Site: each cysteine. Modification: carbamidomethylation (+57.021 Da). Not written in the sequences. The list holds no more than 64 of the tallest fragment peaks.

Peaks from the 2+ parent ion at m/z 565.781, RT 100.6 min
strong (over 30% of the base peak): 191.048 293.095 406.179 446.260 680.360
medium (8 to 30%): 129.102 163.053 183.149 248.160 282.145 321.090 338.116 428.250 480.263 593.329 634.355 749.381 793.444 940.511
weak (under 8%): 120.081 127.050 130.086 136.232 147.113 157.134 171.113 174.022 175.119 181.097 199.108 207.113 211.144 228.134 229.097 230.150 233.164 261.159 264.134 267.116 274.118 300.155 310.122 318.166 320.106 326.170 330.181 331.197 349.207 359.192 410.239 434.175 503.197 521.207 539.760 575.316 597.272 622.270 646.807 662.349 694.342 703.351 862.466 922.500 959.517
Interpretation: [Carbamyl]-M[Oxidation]FLSFPTTK
Match confidence: fairly confident, 90%
PTMs: carbamylation on the N-terminus and oxidation on M1; Calculated mass: 1129.5478 Da; Intensity explained: 60%; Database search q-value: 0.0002; Order not fixed by the main ion series: none
What each peak is: 446.260 = y(4) | 680.360 = y(6) | 191.048 = b(1) | 940.511 = y(8) | 338.116 = b(2) | 793.444 = y(7) | 593.329 = y(5) | 428.250 = y(4)-18 | 248.160 = y(2) | 163.053 = a(1) | 282.145 = int PTT-18 | 129.102 = y(1)-18 | 120.081 = imm F | 349.207 = y(3) | 147.113 = y(1) | 230.150 = y(2)-18 | 199.108 = int PT | 274.118 = b(2)-64 | 662.349 = y(6)-18 | 233.164 = int FL-28 | 300.155 = int PTT | 181.097 = int PT-18 | 575.316 = y(5)-18 | 130.086 = y(1)-17 | 331.197 = y(3)-18 | 310.122 = a(2) | 171.113 = int PT-28 | 922.500 = y(8)-18 | 320.106 = b(2)-18 | 261.159 = int FL

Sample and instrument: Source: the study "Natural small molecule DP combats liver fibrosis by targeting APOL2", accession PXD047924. The sample under study is from Homo sapiens. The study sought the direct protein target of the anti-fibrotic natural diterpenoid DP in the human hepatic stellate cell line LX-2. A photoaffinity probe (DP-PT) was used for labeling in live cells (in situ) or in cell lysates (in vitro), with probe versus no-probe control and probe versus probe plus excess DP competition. Conditions of this sample: strain: LX-2; material: hepatic stellate cells (live-cell labeling); comparison: 20 µM DP-PT probe versus 20 µM DP-PT probe plus 100 µM DP. The enzyme used for digestion was trypsin. Instrument and fragmentation method: Q Exactive, HCD.